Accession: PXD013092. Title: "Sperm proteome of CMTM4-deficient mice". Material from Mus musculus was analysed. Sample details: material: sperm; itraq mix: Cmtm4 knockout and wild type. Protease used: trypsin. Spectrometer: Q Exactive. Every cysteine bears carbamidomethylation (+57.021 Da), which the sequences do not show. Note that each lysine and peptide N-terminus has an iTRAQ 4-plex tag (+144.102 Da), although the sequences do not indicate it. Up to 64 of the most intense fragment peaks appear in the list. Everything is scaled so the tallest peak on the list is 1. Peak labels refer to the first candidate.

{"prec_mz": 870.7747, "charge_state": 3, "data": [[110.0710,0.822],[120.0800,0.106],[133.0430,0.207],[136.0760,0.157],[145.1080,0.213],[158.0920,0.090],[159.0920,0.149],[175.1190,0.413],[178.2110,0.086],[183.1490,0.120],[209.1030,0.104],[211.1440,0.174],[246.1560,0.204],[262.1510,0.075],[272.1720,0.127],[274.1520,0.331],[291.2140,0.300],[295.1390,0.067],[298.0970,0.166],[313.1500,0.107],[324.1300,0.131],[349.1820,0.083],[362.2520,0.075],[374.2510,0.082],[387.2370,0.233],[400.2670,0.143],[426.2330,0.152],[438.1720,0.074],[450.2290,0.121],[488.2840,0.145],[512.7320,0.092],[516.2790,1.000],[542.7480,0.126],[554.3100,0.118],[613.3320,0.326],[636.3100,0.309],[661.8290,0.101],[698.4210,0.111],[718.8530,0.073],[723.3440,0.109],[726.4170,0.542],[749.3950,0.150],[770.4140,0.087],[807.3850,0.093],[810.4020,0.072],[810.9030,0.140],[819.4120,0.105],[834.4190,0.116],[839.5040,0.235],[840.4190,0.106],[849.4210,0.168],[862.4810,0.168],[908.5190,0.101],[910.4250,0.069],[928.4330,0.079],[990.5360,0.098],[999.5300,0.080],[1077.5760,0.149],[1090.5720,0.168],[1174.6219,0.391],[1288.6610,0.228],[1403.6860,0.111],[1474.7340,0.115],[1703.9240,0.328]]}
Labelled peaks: 175.1190 -> y1+ +R | 262.1510 -> y2+ +S | 349.1820 -> y3+ +S | 450.2290 -> y4+ +T | 636.3100 -> y5+ +W | 749.3950 -> y6+ +I | 862.4810 -> y7+ +L | 990.5360 -> y8+ +Q | 1077.5760 -> y9+ +S | 1174.6219 -> y10+ +P | 1288.6610 -> y11+ +N | 1403.6860 -> y12+ +D | 1474.7340 -> y13+ +A | 274.1520 -> b1+ +E | 387.2370 -> b2+ +L | 516.2790 -> b3+ +E | 613.3320 -> b4+ +P | 726.4170 -> b5+ +L | 839.5040 -> b6+ +L | 999.5300 -> b7+ +C | 661.8290 -> b10++ +HAD | 718.8530 -> b11++ +N | 810.9030 -> b13++ +PS | 158.0920 -> y1-NH3+ | 246.1560 -> a1+ | 488.2840 -> a3+ | 698.4210 -> a5+ | 183.1490 -> internal-PL-CO | 209.1030 -> internal-HA | 211.1440 -> internal-PL | 295.1390 -> internal-PSQ-H2O | 298.0970 -> internal-CH | 313.1500 -> internal-PSQ | 324.1300 -> internal-HAD | 426.2330 -> internal-PSQL | 438.1720 -> internal-HADN | 110.0710 -> Imm-H | 133.0430 -> Imm-C(cam) | 159.0920 -> Imm-W | 145.1080 -> intact tag
Match: ELEPLLCHADNPSQLIWTSSR
Confidence in the match: 0.99
Formula: C111[13C]3H180N31[15N]O36S
Monoisotopic mass: 2609.3030 Da
Share of listed intensity explained: 74%
Bonds covered: 20 of 20
Source protein: 3-keto-steroid reductase/17-beta-hydroxysteroid dehydrogenase 7 (Hsd17b7, O88736)
Position in protein: 152-172
Measured neutral mass: 2609.302 Da
Residues whose order the peaks leave open: none